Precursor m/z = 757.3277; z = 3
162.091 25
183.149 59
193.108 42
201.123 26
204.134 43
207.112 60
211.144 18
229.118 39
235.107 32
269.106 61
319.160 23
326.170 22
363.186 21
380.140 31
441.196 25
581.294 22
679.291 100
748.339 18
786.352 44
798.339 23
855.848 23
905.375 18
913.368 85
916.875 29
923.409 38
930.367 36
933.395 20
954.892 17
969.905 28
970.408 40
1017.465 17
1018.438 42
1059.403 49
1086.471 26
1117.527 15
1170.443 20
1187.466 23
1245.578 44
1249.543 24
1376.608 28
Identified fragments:
204.134	y2 +GK
319.160	y3 +N[Deamidated]
786.352	y7
923.409	y8 +H
1086.471	y9 +Y
1249.543	y10 +Y
798.339	y13++ +C[Carbamidomethyl]SV
855.848	y14++ +D
913.368	y15++ +D
969.905	y16++ +L
1018.438	y17++ +P
679.291	y17+++
235.107	b2 +FS
207.112	a2
326.170	PLD internal
441.196	PLDD internal
970.408	y16++ iso1
Interpretation: FSPLDDC[Carbamidomethyl]SVYYHGC[Carbamidomethyl]HLN[Deamidated]GK (prob. 99%)
Precursor mass error: +2.0 ppm; Bond coverage: 11 of 18; From protein: Zinc finger protein castor homolog 1 (CASZ1, Q86V15); Location: 529-547

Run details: Source organism: Homo sapiens. Experimental condition: strain: LoVo. The protein sample was treated with trypsin for digestion. Fragmentation method: HCD.